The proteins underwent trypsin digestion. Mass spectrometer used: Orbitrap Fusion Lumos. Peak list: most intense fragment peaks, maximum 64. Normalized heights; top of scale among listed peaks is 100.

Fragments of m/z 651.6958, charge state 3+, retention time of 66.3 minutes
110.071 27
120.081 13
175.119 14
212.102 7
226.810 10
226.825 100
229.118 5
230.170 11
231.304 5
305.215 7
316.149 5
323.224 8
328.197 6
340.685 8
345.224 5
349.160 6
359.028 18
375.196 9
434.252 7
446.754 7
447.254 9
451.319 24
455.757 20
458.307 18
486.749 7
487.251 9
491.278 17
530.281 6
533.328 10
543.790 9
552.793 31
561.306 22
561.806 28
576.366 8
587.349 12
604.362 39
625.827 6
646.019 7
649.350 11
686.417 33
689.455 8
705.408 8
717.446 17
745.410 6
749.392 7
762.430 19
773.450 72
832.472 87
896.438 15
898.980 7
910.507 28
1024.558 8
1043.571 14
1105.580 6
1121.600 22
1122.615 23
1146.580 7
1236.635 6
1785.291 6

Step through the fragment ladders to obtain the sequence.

The precursor's neutral mass is 1952.066 Da, given m/z 651.6958 and charge 3+.

y series, read from the C-terminus, starting from water plus a proton (19.018):
y1 175.119: +156.101 = R
y3 345.224: +170.105 = tentatively A + V, or G + L/I, order unknown
y4 458.307: +113.083 = L/I
y5 587.349: +129.042 = a gap consistent with E
y6 686.417: +99.068 = V
y7 773.450: +87.033 = S
y8 910.507: +137.057 = H
y9 1024.558: +114.051 = N
y10 1121.600: +97.042 = P
y11 1236.635: +115.035 = D
Subtracting the last y ion from MH+: 716.44 = a gap, not read here

b series, N-terminal residue first, counted from a proton (1.007):
b1 434.252: +433.245 = E with the terminal +304.21
b2 491.278: +57.026 = G
b3 604.362: +113.084 = L/I
b4 717.446: +113.084 = L/I
b5 832.472: +115.026 = D
b7 1043.571: +211.099 = tentatively N + P, order unknown

That gives (tmtpro)-EGLLDPNHSV[129.042 Da]L[170.105 Da]R; these steps do not settle the rest. Each L may be isoleucine.

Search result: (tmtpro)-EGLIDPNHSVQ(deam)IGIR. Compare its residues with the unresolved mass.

- Q(deam): calculated 129.043, observed 129.042
- GI: calculated 170.106, observed 170.105
Whole peptide: calculated 1952.065 Da, measured 1952.066.

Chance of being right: 99%
Labelled peaks:
832.47: b5
773.45: y7
604.36: b3
686.42: y6
552.79: y10-NH3++
561.81: y10++ isotope
910.51: y8
110.07: H immonium
561.31: y10++
1121.60: y10
455.76: y8++
458.31: y4
491.28: b2
717.45: b4
175.12: y1
1043.57: b7
587.35: y5
576.37: a3
1024.56: y9
689.46: a4
646.02: parent-NH3+++
434.25: b1
446.75: y8-H2O++
212.10: PN internal
305.22: cleaved tag
328.20: y3-NH3
349.16: PNH internal
1236.64: y11
316.15: SVQ(deam) internal
229.12: ID internal
345.22: y3